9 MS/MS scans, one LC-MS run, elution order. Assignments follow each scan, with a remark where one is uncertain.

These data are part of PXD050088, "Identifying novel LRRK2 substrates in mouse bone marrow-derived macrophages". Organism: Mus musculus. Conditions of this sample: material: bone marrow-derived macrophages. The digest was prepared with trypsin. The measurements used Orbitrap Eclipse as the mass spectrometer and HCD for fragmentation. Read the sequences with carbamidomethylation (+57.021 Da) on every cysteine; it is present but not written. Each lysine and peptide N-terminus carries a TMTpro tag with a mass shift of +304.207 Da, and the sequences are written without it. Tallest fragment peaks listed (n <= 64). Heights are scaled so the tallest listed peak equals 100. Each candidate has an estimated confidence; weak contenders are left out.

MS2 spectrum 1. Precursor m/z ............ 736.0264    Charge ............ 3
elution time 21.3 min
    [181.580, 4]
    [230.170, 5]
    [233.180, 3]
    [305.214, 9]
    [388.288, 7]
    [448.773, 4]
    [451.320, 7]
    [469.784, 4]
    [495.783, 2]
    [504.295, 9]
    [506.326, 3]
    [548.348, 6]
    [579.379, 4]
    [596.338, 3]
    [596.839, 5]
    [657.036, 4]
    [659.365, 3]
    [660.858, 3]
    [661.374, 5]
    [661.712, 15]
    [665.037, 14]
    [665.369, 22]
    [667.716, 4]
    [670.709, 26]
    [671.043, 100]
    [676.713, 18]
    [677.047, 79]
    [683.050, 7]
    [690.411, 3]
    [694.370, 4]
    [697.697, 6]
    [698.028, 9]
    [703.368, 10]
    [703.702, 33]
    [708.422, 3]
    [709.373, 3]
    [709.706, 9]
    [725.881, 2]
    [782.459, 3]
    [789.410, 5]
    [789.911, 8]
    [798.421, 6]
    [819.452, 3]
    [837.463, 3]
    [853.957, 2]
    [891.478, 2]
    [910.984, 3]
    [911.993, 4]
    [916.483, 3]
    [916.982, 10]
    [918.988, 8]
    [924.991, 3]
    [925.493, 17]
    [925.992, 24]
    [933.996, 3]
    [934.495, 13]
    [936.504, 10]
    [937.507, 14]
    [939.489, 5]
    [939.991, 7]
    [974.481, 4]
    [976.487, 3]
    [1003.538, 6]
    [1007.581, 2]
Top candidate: SRPHRS[Phospho]PS[Phospho]EEQK
Confidence in the match: 90%
Modified residues: phosphorylation on S6 and phosphorylation on S8
Chemical formula: C74[13C]14H148N24[15N]4O33P2
Bond coverage: 7 of 11
Fragment assignments: tag ion = 305.214 | y1 = 451.320 | b5(2+) = 469.784 | b6-H3PO4(2+) = 504.295 | b2 = 548.348 | y2 = 579.379 | y3-H2O = 690.411 | parent-H3PO4(3+) = 703.368 | y3 = 708.422 | b4 = 782.459 | y4-H2O = 819.452 | y4 = 837.463 | y6-H3PO4 = 1003.538 | b6-H3PO4 = 1007.581

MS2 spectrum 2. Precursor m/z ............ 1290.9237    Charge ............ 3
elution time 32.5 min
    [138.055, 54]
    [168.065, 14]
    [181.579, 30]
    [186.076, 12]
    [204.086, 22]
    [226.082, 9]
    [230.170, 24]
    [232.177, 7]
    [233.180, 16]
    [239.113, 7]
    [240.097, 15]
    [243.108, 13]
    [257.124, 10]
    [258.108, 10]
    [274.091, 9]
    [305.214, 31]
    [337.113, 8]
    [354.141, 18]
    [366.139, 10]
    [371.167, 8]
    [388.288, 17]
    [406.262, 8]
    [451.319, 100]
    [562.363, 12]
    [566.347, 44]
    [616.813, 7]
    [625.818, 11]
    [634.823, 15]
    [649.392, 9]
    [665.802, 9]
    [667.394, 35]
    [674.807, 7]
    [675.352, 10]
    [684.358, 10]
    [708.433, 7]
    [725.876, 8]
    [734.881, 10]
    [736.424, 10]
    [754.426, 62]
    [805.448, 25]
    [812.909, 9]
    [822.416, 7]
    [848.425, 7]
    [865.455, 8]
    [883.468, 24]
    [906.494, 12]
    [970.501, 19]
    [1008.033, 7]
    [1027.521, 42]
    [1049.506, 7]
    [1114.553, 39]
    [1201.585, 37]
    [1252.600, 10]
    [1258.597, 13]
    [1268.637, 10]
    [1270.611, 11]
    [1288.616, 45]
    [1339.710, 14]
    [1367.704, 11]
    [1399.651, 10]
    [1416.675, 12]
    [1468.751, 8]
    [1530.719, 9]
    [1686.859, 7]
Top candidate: TRSSS[Phospho]TSSSTVTSSAGSEQQNQSSSGSESTDK
Confidence in the match: 25%
Runners-up: TRSSSTSSS[Phospho]TVTSSAGSEQQNQSSSGSESTDK - 15%; TRSS[Phospho]STSSSTVTSSAGSEQQNQSSSGSESTDK - 15%; TRSSSTSS[Phospho]STVTSSAGSEQQNQSSSGSESTDK - 10%
Fragment assignments (top candidate): int. EQ-H2O = 240.097 | int. QN = 243.108 | int. QQ = 257.124 | int. EQ = 258.108 | tag ion = 305.214 | int. QQN = 371.167 | b1 = 406.262 | y1 = 451.319 | b2 = 562.363 | y2 = 566.347 | b10-H3PO4(2+) = 634.823 | b3 = 649.392 | y3 = 667.394 | b10-H2O(2+) = 674.807 | b11-H3PO4(2+) = 684.358 | a4 = 708.433 | b12-H3PO4(2+) = 734.881 | b4 = 736.424 | y4 = 754.426 | b5-H3PO4 = 805.448 | y5-H2O = 865.455 | y5 = 883.468 | b6-H3PO4 = 906.494 | y6 = 970.501 | y7 = 1027.521 | y8 = 1114.553 | y9 = 1201.585 | b10-H3PO4 = 1268.637 | y10-H2O = 1270.611 | y10 = 1288.616 | b11-H3PO4 = 1367.704 | y11-NH3 = 1399.651 | y11 = 1416.675 | b12-H3PO4 = 1468.751 | y12 = 1530.719

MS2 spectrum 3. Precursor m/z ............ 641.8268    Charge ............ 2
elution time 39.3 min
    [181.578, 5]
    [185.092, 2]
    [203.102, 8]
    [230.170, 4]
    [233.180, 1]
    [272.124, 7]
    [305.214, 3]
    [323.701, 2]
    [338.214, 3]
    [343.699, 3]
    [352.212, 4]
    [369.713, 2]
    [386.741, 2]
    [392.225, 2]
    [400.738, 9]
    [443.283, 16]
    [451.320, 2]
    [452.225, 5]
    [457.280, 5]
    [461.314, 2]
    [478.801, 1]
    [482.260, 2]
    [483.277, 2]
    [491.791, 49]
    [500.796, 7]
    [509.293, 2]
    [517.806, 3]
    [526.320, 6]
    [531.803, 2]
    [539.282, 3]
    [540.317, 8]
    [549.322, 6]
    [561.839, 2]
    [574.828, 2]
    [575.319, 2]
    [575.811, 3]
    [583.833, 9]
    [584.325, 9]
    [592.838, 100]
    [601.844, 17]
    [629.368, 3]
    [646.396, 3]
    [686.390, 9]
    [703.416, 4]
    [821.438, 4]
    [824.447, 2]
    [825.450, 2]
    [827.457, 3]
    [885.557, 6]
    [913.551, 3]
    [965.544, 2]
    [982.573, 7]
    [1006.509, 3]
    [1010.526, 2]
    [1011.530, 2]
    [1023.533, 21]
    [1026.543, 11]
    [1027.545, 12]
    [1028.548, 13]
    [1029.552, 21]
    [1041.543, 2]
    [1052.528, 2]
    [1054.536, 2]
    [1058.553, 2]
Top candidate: RANGPLS[Phospho]PS
Confidence in the match: 99%
Modified residues: phosphorylation on S7
Chemical formula: C45[13C]7H89N14[15N]2O19P
Bond coverage: 6 of 8
Fragment assignments: y2-H2O = 185.092 | y2 = 203.102 | y3-H3PO4 = 272.124 | tag ion = 305.214 | b4-NH3(2+) = 343.699 | b4(2+) = 352.212 | b5-NH3(2+) = 392.225 | b5(2+) = 400.738 | b6(2+) = 457.280 | b1 = 461.314 | y5-H3PO4 = 482.260 | b7-H3PO4(2+) = 491.791 | y6-H3PO4 = 539.282 | b8-H3PO4(2+) = 540.317 | parent-H3PO4(2+) = 592.838 | b3-NH3 = 629.368 | b3 = 646.396 | b4-NH3 = 686.390 | b4 = 703.416 | a6 = 885.557 | b6 = 913.551 | b7-H3PO4 = 982.573

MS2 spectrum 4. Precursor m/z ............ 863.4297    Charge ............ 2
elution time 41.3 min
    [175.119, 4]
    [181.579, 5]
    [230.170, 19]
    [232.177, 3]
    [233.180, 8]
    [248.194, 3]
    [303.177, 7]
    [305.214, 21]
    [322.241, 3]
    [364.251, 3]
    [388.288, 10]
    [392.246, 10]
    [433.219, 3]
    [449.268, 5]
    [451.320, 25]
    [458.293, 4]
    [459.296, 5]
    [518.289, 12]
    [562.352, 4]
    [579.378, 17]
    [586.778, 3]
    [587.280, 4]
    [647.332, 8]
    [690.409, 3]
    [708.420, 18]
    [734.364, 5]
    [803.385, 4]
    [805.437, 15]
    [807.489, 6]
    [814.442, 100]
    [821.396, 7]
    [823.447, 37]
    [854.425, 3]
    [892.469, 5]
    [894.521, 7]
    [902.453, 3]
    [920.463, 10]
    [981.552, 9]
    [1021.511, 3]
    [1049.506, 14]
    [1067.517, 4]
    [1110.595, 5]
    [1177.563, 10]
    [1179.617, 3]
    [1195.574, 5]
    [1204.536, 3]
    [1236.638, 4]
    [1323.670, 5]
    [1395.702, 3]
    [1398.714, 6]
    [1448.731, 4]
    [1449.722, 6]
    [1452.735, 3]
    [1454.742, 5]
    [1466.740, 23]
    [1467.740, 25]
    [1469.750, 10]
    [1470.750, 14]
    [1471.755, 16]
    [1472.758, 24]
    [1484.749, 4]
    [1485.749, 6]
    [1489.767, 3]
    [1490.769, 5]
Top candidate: SGS[Phospho]ESSVEQK
Confidence in the match: 99%
Modified residues: phosphorylation on S3
Chemical formula: C56[13C]14H119N14[15N]4O29P
Bond coverage: 9 of 9
Fragment assignments: tag ion = 305.214 | a1 = 364.251 | b1 = 392.246 | b2 = 449.268 | y1 = 451.320 | b3-H3PO4 = 518.289 | y2-NH3 = 562.352 | y2 = 579.378 | b4-H3PO4 = 647.332 | y3-H2O = 690.409 | y3 = 708.420 | b5-H3PO4 = 734.364 | y4 = 807.489 | parent-H3PO4(2+) = 814.442 | b6-H3PO4 = 821.396 | parent-H2O(2+) = 854.425 | y5 = 894.521 | b7-H3PO4 = 920.463 | y6 = 981.552 | b8-H3PO4 = 1049.506 | y7 = 1110.595 | b9-H3PO4 = 1177.563 | y8-H3PO4 = 1179.617 | y9-H3PO4 = 1236.638

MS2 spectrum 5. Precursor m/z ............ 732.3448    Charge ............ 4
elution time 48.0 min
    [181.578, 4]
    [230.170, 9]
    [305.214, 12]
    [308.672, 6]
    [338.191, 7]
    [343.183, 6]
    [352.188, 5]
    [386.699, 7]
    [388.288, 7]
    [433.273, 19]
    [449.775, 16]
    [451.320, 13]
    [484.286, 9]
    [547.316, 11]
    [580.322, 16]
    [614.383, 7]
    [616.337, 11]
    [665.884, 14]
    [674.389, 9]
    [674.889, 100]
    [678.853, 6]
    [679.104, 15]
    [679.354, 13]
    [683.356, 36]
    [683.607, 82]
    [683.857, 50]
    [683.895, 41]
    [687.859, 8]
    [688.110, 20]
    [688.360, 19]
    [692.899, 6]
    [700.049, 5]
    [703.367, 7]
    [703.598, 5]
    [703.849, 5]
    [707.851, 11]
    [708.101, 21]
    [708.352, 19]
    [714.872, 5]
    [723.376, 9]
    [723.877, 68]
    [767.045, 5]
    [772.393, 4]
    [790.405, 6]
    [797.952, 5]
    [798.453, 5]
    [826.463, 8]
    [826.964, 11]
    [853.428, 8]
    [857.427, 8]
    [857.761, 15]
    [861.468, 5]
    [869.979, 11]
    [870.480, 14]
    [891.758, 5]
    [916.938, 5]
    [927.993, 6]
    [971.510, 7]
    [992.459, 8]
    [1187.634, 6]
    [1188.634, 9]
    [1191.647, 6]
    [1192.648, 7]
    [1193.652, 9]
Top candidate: QNS[Phospho]SSSDSGGSIVRDS[Phospho]QRYK
Confidence in the match: 75%
Runners-up: QNS[Phospho]SSSDSGGS[Phospho]IVRDSQRYK - 10%; QNSS[Phospho]SSDSGGSIVRDS[Phospho]QRYK - 5%
Fragment assignments (top candidate): tag ion = 305.214 | b1 = 433.273 | y4(2+) = 449.775 | y1 = 451.320 | y5-H3PO4(2+) = 484.286 | b2 = 547.316 | y2 = 614.383 | b3-H3PO4 = 616.337 | b4-H3PO4 = 703.367 | parent-H3PO4(4+) = 707.851 | parent-H3PO4(4+) isotope = 708.101 | parent-H3PO4(4+) 2nd isotope = 708.352 | b5-H3PO4 = 790.405 | y11-H3PO4(2+) = 797.952 | y11-H3PO4(2+) isotope = 798.453 | y12-H3PO4(2+) = 826.463 | y12-H3PO4(2+) isotope = 826.964 | y13-H3PO4(2+) = 869.979 | y13-H3PO4(2+) isotope = 870.480 | b7-H3PO4 = 992.459

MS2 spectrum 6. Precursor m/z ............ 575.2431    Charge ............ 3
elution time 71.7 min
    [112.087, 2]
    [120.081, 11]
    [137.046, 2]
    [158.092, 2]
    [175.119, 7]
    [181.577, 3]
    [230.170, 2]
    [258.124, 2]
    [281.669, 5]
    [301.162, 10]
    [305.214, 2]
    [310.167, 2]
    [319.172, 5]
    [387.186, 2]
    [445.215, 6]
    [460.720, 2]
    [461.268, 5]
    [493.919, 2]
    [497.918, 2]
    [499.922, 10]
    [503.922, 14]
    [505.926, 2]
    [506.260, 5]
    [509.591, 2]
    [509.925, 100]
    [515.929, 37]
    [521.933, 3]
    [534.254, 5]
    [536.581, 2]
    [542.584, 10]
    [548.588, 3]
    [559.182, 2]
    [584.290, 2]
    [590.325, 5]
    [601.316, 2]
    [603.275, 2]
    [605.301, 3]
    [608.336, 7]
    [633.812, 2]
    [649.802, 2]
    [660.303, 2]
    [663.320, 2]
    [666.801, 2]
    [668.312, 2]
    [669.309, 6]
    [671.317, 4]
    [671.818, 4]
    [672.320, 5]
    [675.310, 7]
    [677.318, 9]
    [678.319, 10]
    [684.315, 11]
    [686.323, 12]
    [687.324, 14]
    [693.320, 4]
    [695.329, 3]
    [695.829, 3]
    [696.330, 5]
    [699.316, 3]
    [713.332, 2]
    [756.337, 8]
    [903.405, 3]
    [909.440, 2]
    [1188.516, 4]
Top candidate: SS[Phospho]FFGDRGS[Phospho]GSR
Confidence in the match: 65%
Runners-up: S[Phospho]SFFGDRGS[Phospho]GSR - 25%
Fragment assignments (top candidate): imm(R-NH3) = 112.087 | imm(F) = 120.081 | y1-NH3 = 158.092 | y1 = 175.119 | y3-H2O = 301.162 | tag ion = 305.214 | y3 = 319.172 | y8-H3PO4(2+) = 387.186 | y5-H3PO4 = 445.215 | y9-H3PO4(2+) = 460.720 | b2-H3PO4 = 461.268 | y10-H3PO4(2+) = 534.254 | parent-H3PO4(3+) = 542.584 | y6-H3PO4 = 601.316 | b3-H3PO4 = 608.336 | a3 = 678.319

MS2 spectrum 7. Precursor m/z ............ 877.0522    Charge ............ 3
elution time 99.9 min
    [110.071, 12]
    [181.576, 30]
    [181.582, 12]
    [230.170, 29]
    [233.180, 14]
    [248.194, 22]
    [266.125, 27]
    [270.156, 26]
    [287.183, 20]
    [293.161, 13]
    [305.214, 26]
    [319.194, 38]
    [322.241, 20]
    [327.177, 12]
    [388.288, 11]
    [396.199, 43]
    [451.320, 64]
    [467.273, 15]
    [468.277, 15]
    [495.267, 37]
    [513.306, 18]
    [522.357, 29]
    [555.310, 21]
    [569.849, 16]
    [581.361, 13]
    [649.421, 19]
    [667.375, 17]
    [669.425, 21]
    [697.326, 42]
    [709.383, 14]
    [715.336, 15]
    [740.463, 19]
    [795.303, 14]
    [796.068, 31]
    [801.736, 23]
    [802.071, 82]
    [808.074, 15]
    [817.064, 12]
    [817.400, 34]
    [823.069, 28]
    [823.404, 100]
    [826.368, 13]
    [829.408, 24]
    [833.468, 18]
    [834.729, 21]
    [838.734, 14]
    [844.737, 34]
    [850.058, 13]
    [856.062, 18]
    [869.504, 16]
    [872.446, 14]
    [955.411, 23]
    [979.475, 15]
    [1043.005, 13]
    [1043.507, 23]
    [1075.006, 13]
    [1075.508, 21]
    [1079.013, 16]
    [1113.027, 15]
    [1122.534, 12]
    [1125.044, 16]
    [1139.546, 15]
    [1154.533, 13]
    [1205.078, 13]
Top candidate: YSPGYCSSDS[Phospho]PLDS[Phospho]PTK
Confidence in the match: 55%
Runners-up: YSPGYCS[Phospho]SDSPLDS[Phospho]PTK - 15%; YSPGYCSS[Phospho]DSPLDS[Phospho]PTK - 10%
Fragment assignments (top candidate): tag ion = 305.214 | y1 = 451.320 | b1 = 468.277 | b2 = 555.310 | y3 = 649.421 | b4 = 709.383 | y5-H3PO4 = 833.468 | b5 = 872.446

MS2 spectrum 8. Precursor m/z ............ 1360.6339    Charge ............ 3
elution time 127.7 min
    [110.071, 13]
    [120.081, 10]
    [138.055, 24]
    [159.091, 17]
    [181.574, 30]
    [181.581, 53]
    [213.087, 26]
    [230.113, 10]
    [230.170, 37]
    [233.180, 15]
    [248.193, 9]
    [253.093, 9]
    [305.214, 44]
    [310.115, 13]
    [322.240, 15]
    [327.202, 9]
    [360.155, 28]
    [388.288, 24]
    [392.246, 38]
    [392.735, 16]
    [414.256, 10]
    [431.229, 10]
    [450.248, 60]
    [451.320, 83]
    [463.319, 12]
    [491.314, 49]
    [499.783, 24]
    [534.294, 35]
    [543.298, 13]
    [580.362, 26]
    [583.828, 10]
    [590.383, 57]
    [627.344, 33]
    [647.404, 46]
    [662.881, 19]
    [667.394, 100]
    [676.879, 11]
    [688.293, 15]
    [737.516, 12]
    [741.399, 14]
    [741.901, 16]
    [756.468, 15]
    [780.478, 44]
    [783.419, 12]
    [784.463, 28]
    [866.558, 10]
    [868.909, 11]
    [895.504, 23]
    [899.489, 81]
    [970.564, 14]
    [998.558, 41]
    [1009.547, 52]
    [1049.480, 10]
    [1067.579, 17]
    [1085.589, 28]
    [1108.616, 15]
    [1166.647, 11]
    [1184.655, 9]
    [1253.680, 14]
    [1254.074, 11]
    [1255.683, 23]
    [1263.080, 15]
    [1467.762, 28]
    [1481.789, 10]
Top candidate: SVVGHDVSVS[Phospho]VETQGDDWDTDPDFVNDISEK
Confidence in the match: 95%
Modified residues: phosphorylation on S10
Chemical formula: C160[13C]14H266N39[15N]4O67P
Bond coverage: 18 of 30
Fragment assignments: imm(H) = 110.071 | imm(F) = 120.081 | imm(W) = 159.091 | int. DP = 213.087 | int. TQ = 230.113 | int. HD = 253.093 | tag ion = 305.214 | int. GHD = 310.115 | int. PDF = 360.155 | b1 = 392.246 | b5(2+) = 392.735 | b6(2+) = 450.248 | y1 = 451.320 | a2 = 463.319 | b2 = 491.314 | b7(2+) = 499.783 | b8-H2O(2+) = 534.294 | b8(2+) = 543.298 | y2 = 580.362 | b9-H2O(2+) = 583.828 | b3 = 590.383 | b10-H3PO4(2+) = 627.344 | b4 = 647.404 | y3 = 667.394 | b11-H3PO4(2+) = 676.879 | int. PDFVND = 688.293 | b12-H3PO4(2+) = 741.399 | b12-H3PO4(2+) isotope = 741.901 | a5 = 756.468 | y4 = 780.478 | b5 = 784.463 | y5 = 895.504 | b6 = 899.489 | a7 = 970.564 | b7 = 998.558 | y6 = 1009.547 | b8-H2O = 1067.579 | b8 = 1085.589 | y7 = 1108.616 | b9-H2O = 1166.647 | b9 = 1184.655 | b10-H3PO4 = 1253.680 | y8 = 1255.683 | y10 = 1467.762 | b12-H3PO4 = 1481.789

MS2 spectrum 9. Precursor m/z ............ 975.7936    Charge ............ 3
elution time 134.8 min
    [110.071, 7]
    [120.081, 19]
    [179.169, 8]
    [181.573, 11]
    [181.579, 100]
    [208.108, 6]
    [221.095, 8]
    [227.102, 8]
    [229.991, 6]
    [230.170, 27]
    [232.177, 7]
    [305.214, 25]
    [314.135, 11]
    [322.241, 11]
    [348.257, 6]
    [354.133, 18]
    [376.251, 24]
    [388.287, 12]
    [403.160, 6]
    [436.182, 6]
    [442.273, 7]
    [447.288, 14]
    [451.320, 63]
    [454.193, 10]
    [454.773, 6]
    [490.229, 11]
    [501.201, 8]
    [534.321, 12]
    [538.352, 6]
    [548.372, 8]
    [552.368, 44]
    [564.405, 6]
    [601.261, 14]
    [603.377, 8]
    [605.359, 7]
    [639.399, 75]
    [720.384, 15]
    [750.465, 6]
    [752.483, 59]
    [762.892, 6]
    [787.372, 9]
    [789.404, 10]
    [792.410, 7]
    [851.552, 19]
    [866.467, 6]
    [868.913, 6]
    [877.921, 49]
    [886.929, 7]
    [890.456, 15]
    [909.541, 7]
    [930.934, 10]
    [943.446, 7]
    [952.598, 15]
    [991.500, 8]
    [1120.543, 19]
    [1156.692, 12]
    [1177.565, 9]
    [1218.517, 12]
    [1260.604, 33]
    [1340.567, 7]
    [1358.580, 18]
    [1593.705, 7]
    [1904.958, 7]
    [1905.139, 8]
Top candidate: AASADS[Phospho]TTEGT[Phospho]PTDGFTVLSTK
Confidence in the match: 70%
Runners-up: AASADST[Phospho]TEGT[Phospho]PTDGFTVLSTK - 15%; AASADSTT[Phospho]EGT[Phospho]PTDGFTVLSTK - 5%
Fragment assignments (top candidate): imm(F) = 120.081 | tag ion = 305.214 | int. PTD = 314.135 | a1 = 348.257 | b1 = 376.251 | b2 = 447.288 | y1 = 451.320 | b3 = 534.321 | y2 = 552.368 | b4 = 605.359 | y3 = 639.399 | b5 = 720.384 | y4 = 752.483 | b6-H3PO4 = 789.404 | y5 = 851.552 | b7-H3PO4 = 890.456 | y6 = 952.598 | b8-H3PO4 = 991.500 | b9-H3PO4 = 1120.543 | y8 = 1156.692 | b10-H3PO4 = 1177.565 | b9 = 1218.517 | b11-H3PO4 = 1358.580